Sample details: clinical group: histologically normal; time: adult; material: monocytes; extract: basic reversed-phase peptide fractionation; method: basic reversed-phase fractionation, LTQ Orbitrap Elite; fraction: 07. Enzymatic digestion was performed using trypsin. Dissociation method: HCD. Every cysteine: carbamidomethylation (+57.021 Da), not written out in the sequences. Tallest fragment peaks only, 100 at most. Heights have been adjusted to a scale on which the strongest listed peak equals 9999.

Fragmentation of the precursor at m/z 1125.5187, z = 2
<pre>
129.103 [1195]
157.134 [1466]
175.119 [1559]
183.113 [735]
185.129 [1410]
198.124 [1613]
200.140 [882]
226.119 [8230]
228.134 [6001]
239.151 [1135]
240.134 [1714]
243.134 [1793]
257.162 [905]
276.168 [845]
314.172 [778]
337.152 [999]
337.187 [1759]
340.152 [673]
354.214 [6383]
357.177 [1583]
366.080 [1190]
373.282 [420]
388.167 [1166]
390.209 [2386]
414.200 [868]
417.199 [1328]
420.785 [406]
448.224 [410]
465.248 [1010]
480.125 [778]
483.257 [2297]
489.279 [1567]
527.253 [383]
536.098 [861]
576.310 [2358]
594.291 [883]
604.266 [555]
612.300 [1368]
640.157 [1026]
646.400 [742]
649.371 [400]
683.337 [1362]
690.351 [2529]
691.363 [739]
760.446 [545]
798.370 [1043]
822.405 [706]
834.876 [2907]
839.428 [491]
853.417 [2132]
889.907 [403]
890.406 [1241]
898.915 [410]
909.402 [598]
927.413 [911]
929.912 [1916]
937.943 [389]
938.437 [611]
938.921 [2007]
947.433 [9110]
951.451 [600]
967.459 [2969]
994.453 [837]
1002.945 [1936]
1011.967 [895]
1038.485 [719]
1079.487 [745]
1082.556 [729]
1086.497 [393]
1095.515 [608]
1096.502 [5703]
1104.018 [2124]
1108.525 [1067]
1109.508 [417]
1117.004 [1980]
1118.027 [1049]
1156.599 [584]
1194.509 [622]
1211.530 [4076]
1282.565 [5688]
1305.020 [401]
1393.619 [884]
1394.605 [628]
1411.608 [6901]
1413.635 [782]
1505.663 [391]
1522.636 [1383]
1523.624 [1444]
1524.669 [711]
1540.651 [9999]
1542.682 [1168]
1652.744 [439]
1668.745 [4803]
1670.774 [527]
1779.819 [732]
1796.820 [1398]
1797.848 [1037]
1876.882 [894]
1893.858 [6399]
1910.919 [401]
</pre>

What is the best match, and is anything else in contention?
(+43.01)-AIEPQKEEADENYNSVNTR
Chance of being right: 0.99

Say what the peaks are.
175.119	y1
198.124	int(PQ-28)
200.140	a2
226.119	int(PQ)
228.134	b2
243.134	int(IE)
257.162	int(QK)
276.168	y2
354.214	int(PQK)
357.177	b3
390.209	y3
483.257	int(EPQK)
489.279	y4
576.310	y5
612.300	int(PQKEE)
683.337	int(PQKEEA)
690.351	y6
822.405	b7-17
834.876	y14^2
839.428	b7
853.417	y7
889.907	y15-18^2
938.921	y16-17^2
947.433	y16^2
951.451	b8-17
967.459	y8
1002.945	y17-18^2
1096.502	y9
1117.004	precursor-17^2
1194.509	y10-17
1211.530	y10
1282.565	y11
1411.608	y12
1522.636	y13-18
1523.624	y13-17
1540.651	y13
1542.682	b13-18
1668.745	y14
1796.820	y15
1893.858	y16

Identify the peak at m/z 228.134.
The signal at m/z 228.134 corresponds to b2, namely the first 2 residues (AI), charge 1+.

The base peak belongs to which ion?
m/z 1540.651 is y13: the last 13 residues (EEADENYNSVNTR), charge 1+.

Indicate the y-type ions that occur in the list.
y1, y2, y3, y4, y5, y6, y7, y8, y9, y10, y11, y12, y13, y14, y15 and y16.

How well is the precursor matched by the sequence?
Computed m/z 1125.5171, giving +1.4 ppm error.